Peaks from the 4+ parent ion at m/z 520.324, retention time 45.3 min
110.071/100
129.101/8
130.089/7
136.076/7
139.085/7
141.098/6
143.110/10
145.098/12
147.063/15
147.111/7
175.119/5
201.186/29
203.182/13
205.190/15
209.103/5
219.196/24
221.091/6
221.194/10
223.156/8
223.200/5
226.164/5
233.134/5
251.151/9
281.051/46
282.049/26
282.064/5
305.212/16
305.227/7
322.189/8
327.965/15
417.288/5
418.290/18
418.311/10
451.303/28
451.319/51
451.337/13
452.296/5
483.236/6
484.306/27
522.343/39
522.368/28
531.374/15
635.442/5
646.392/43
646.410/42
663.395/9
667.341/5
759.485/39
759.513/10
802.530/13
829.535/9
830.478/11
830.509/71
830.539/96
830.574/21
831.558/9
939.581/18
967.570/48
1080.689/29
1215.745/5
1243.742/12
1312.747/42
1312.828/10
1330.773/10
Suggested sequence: [iTRAQ8plex]-ILDLAHLYSLLAK[iTRAQ8plex] - high, 99%
Mods: an iTRAQ 8-plex tag on the N-terminus and an iTRAQ 8-plex tag on K13
Chemical formula: C84[13C]14H164N22[15N]2O24
Calculated mass: 2077.2761 Da
Share of listed intensity explained: 48%
Bond coverage: 11 of 12
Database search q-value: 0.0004
Residues the ladder does not order: L11-A12
Fragment ions: 451.319 -> y1, 226.164 -> y1++, 635.442 -> y3, 418.290 -> b1, 531.374 -> b2, 646.410 -> b3, 759.485 -> b4, 830.539 -> b5, 967.570 -> b6, 484.306 -> b6++, 1080.689 -> b7, 1243.742 -> b8, 1330.773 -> b9, 1312.747 -> b9-H2O, 1215.745 -> a8, 209.103 -> internal-AH, 223.156 -> internal-HL-CO, 251.151 -> internal-HL, 322.189 -> internal-LAH, 110.071 -> imm H, 136.076 -> imm Y, 305.212 -> cleaved tag

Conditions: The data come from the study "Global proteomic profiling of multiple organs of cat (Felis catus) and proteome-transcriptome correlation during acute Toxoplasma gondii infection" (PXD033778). In terms of species, the sample is from Felis catus. Sample details: time: 7 days post-infection. The proteins were cleaved with trypsin. Instrument used: TripleTOF 5600.